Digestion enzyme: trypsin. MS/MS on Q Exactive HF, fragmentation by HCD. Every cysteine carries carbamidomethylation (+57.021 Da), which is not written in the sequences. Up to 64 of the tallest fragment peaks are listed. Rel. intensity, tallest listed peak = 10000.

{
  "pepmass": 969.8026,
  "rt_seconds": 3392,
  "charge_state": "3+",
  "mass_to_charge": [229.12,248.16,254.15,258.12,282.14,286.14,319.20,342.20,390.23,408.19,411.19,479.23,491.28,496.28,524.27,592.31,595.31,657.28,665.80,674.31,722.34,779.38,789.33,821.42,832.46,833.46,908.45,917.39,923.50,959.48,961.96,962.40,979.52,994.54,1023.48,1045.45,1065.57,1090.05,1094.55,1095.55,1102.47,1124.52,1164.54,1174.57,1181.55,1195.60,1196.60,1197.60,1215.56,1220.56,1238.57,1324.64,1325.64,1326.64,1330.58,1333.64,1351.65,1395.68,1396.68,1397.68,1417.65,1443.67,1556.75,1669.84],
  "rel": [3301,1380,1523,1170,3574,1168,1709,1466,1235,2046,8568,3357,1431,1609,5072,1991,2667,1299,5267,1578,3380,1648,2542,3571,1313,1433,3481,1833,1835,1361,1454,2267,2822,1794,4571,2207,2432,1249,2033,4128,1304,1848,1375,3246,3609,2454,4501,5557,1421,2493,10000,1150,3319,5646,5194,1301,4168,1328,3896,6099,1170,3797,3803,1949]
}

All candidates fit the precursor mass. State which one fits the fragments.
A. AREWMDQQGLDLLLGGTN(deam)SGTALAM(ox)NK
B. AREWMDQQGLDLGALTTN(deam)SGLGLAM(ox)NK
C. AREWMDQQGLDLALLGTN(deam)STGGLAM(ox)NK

Answer: A (AREWMDQQGLDLLLGGTN(deam)SGTALAM(ox)NK). For the b and y ions, the match counts are 22 for A, 13 for B and 13 for C.

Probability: 0.99
Labelled peaks:
y13	1238.57
b11²⁺	665.80
b11	1330.58
y10	1023.48
y14	1351.65
b13	1556.75
b12	1443.67
y12	1181.55
y8	821.42
y9	908.45
b12²⁺	722.34
y4	479.23
LD internal	229.12
y13-CH4SO	1174.57
b6	789.33
y13-H2O	1220.56
b8	1045.45
y3	408.19
y5	592.31
b14	1669.84
y11	1124.52
b7	917.39
b5	674.31
LDL internal	342.20
b10	1215.56
y10-CH4SO	959.48
b9	1102.47
y14-H2O	1333.64
b5-NH3	657.28
GLD internal	286.14